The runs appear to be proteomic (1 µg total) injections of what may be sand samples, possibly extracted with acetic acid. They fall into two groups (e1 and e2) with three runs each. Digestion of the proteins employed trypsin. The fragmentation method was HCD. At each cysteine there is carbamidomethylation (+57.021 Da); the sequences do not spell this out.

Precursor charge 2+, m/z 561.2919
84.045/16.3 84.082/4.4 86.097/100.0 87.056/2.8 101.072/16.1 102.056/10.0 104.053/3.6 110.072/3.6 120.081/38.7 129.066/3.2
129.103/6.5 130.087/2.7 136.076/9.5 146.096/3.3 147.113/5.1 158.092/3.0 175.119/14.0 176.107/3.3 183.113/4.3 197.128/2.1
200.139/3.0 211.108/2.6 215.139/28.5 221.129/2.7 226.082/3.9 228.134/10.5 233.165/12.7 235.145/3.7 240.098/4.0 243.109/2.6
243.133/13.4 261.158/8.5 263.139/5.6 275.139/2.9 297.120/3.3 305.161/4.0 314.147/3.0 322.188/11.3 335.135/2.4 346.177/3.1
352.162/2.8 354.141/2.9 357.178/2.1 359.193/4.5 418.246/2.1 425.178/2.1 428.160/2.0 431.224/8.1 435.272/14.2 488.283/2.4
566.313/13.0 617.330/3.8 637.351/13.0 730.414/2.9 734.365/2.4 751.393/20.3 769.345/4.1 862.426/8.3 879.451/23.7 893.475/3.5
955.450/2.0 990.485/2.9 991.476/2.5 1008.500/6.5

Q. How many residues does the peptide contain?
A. The peptide is 9 residues long.

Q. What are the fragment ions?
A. 84.045 (E-H2O immonium) | 86.097 (L/I immonium) | 87.056 (N immonium) | 101.072 (Q immonium) | 102.056 (E immonium) | 104.053 (M immonium) | 120.081 (F immonium) | 158.092 (y(1)-NH3) | 175.119 (y(1)) | 215.139 (a(2)) | 233.165 (internal LF-CO) | 243.109 (internal QN) | 243.133 (b(2)) | 261.158 (internal LF) | 305.161 (y(2)-NH3) | 314.147 (internal QNA) | 322.188 (y(2)) | 418.246 (y(3)-NH3) | 435.272 (y(3)) | 566.313 (y(4)) | 637.351 (y(5)) | 734.365 (y(6)-NH3) | 751.393 (y(6)) | 862.426 (y(7)-NH3) | 879.451 (y(7)) | 990.485 (y(8)-H2O) | 991.476 (y(8)-NH3) | 1008.500 (y(8))

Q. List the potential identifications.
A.
1) LEQNAMLFR | 0.99

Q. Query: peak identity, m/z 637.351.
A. The peak at m/z 637.351 is assigned to y(5), which represents the last 5 residues (AMLFR), charge 1+.

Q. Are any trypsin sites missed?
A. No missed sites.